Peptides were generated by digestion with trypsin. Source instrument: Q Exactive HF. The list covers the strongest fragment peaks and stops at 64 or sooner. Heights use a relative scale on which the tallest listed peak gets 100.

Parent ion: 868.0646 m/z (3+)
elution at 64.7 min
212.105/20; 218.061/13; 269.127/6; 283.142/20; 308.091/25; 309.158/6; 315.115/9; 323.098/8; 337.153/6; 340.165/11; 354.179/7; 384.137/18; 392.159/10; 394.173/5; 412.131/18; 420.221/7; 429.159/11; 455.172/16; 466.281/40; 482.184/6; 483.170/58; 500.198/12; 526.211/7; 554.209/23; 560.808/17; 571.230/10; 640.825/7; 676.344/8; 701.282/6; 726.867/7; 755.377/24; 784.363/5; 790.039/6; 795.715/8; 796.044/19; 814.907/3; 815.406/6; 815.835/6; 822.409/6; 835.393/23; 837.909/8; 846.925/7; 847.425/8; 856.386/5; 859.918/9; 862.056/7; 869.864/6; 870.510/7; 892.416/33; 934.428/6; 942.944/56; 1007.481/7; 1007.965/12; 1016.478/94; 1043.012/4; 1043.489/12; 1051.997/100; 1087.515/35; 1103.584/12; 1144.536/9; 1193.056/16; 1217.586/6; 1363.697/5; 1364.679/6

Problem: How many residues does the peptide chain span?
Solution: The peptide has 24 residues.

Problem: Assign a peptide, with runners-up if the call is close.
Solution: C[+57.0215]GPNAAFTNC[+57.0215]GTAC[+57.0215]PAIC[+57.0215]GRPPPR
Estimated probability: 99%

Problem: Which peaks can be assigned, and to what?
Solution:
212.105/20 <internal PN>; 218.061/13 <b2>; 269.127/6 <internal GPN>; 283.142/20 <internal PNA>; 308.091/25 <?>; 309.158/6 <?>; 315.115/9 <b3>; 323.098/8 <?>; 337.153/6 <?>; 340.165/11 <internal GPNA>; 354.179/7 <internal PNAA>; 384.137/18 <?>; 392.159/10 <?>; 394.173/5 <?>; 412.131/18 <b4-NH3>; 420.221/7 <y7^2>; 429.159/11 <b4>; 455.172/16 <?>; 466.281/40 <y4>; 482.184/6 <b5-H2O>; 483.170/58 <b5-NH3>; 500.198/12 <b5>; 526.211/7 <?>; 554.209/23 <b6-NH3>; 560.808/17 <y10^2>; 571.230/10 <b6>; 640.825/7 <y11^2>; 676.344/8 <y12^2>; 701.282/6 <b7-NH3>; 726.867/7 <y13^2>; 755.377/24 <y14^2>; 784.363/5 <?>; 790.039/6 <?>; 795.715/8 <y22^3>; 796.044/19 <y22^3 M+1>; 814.907/3 <?>; 815.406/6 <?>; 815.835/6 <?>; 822.409/6 <y7-NH3>; 835.393/23 <y15^2>; 837.909/8 <?>; 846.925/7 <?>; 847.425/8 <?>; 856.386/5 <?>; 859.918/9 <?>; 862.056/7 <precursor-H2O^3>; 869.864/6 <?>; 870.510/7 <?>; 892.416/33 <y16^2>; 934.428/6 <y17-NH3^2>; 942.944/56 <y17^2>; 1007.481/7 <y18-H2O^2>; 1007.965/12 <y18-NH3^2>; 1016.478/94 <y18^2>; 1043.012/4 <?>; 1043.489/12 <y19-NH3^2>; 1051.997/100 <y19^2>; 1087.515/35 <y20^2>; 1103.584/12 <y10-NH3>; 1144.536/9 <y21^2>; 1193.056/16 <y22^2>; 1217.586/6 <?>; 1363.697/5 <?>; 1364.679/6 <?>